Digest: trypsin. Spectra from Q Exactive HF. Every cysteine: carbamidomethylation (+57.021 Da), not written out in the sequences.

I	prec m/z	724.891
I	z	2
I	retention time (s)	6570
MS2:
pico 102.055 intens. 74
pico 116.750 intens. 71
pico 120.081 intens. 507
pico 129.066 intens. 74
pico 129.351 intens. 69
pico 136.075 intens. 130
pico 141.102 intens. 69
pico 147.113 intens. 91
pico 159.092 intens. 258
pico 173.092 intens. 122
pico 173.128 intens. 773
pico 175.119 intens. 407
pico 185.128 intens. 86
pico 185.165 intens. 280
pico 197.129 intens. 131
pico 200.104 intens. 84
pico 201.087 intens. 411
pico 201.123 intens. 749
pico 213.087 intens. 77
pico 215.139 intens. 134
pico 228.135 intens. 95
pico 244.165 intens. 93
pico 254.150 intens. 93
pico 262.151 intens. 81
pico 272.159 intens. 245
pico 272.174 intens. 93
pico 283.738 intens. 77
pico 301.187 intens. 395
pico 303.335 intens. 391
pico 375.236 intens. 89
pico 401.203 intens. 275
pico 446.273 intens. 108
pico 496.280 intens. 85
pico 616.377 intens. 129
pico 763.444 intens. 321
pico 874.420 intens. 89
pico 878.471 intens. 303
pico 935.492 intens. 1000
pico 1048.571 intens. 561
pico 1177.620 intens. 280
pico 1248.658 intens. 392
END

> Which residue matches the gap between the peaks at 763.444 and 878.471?
Spacing 115.027 -> aspartate (D), residue mass 115.027.

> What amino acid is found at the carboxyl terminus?
R = arginine.

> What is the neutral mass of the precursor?
Computed: 1447.767 Da. Method: (m/z − 1.00728) × 2.

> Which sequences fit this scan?
SIAQ[+0.9840]LGDFAVALSR
Conf.: high, 99%
Other possibilities: nothing close

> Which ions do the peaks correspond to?
F immonium (120.081); internal AQ[+0.9840]-CO (173.092); a2 (173.128); y1 (175.119); internal IA (185.128); internal AQ[+0.9840] (201.087); b2 (201.123); a3 (244.165); b3-H2O (254.150); y2 (262.151); b3 (272.159); y3 (375.236); b4 (401.203); y4 (446.273); b5-H2O (496.280); y6 (616.377); y7 (763.444); y8 (878.471); y9 (935.492); y10 (1048.571); y11 (1177.620); y12 (1248.658)

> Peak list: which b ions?
b2, b3 and b4.

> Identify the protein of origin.
Otoancorin (Otoa, A0A2B4SUC9), residues 513 to 526; number of other genes with the same peptide: 1.

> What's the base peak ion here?
The ion at m/z 935.492 is y9, corresponding to the last 9 residues (GDFAVALSR), charge 1+.

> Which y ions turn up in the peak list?
y1, y2, y3, y4, y6, y7, y8, y9, y10, y11 and y12.